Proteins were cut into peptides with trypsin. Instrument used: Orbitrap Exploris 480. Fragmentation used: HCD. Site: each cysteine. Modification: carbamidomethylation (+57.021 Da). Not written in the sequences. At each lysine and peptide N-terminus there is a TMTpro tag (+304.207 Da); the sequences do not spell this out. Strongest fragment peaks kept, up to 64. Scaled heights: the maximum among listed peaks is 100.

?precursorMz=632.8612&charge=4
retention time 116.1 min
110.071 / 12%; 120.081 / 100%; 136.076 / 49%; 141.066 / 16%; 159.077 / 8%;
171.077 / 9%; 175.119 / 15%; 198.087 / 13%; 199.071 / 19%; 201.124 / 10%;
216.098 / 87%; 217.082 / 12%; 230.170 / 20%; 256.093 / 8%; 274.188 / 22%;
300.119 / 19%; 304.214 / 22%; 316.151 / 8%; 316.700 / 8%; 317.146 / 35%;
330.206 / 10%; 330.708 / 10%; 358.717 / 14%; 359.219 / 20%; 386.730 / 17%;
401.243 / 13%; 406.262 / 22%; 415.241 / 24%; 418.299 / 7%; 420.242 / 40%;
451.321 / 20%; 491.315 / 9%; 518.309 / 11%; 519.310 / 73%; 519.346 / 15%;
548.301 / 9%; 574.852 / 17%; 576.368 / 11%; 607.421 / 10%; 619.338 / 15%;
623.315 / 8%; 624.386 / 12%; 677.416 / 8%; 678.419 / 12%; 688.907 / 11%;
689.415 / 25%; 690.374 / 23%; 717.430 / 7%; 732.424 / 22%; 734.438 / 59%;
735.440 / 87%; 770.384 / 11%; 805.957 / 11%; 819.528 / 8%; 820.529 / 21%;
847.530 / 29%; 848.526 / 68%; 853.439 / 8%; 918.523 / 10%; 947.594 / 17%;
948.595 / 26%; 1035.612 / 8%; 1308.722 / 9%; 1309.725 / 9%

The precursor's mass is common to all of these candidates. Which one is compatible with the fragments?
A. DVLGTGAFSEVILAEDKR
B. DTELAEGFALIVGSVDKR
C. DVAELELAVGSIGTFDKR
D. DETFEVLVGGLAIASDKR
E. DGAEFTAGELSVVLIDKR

Candidate A.

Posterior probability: 0.99
Explained peaks:
y1+ 175.119
y2+ 607.421
y2++ 304.214
y6+ 1035.612
y6++ 518.309
y7++ 574.852
y8++ 624.386
y9++ 688.907
y10++ 732.424
y11++ 805.957
b1+ 420.242
b2+ 519.310
b4+ 689.415
b7+ 918.523
a2+ 491.315
internal GTG-H2O 198.087
internal GTG 216.098
internal SEV 316.151
imm F 120.081